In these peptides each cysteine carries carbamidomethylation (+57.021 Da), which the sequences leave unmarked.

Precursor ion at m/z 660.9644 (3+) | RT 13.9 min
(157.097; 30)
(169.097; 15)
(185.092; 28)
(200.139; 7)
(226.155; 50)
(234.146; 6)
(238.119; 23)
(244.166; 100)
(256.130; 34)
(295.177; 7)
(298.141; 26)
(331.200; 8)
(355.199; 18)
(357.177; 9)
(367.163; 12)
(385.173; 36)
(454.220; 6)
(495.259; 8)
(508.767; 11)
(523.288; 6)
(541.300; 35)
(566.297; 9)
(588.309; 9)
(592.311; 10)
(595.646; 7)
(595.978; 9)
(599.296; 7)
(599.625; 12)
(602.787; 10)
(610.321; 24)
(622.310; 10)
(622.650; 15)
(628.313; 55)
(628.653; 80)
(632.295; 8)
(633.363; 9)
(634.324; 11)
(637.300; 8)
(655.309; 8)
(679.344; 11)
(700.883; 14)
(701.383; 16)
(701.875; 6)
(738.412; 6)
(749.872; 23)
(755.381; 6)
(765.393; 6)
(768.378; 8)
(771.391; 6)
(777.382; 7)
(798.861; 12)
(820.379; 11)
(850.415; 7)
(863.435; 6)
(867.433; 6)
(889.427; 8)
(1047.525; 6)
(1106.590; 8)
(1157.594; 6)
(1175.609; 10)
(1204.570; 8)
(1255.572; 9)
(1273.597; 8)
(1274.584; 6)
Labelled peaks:
244.166,y2 +PK
541.300,y5 +PAE
454.220,y8(2+) +AKS(+79.97)
1204.570,y11 +PAE
602.787,y11(2+)
798.861,y14(2+) +PKS(+79.97)
185.092,b2 +SP
256.130,b3 +A
385.173,b4 +E
610.321,b6 +PK
1273.597,b12
637.300,b12(2+)
226.155,y2-H2O
355.199,y3-H2O
523.288,y5-H2O
738.412,y7-H3PO4
889.427,y8-H2O
1106.590,y11-H3PO4
749.872,y14-H3PO4(2+)
238.119,b3-H2O
367.163,b4-H2O
592.311,b6-H2O
679.344,b7-H3PO4
1047.525,b11-H3PO4
1175.609,b12-H3PO4
1255.572,b12-H2O
588.309,b12-H3PO4(2+)
820.379,b16-H3PO4(2+)
157.097,a2
357.177,a4
169.097,PA internal
200.139,AK internal
298.141,PAE internal
Putative IDs:
1. SPAEPKS(+79.97)PAEAKS(+79.97)PAEPK (almost certain)
Mods: phosphorylation on S7 and phosphorylation on S13
Precursor mass error: +3.6 ppm
Explained intensity: 62%
Backbone bonds with an ion: 9 of 17
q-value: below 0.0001
Source protein: Neurofilament heavy polypeptide (Nefh, P19246)

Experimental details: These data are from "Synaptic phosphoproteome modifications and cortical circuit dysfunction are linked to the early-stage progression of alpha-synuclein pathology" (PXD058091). The sample is from Mus musculus. Sample conditions: strain: C57; material: sensorimotor cortex homogenate; treatment: monomeric alpha-synuclein (control); time: 3 months post-injection; extract: phosphopeptide enrichment (PolyMAC). Proteolytic enzyme: trypsin. MS instrument: Orbitrap Fusion Lumos | fragmentation: HCD.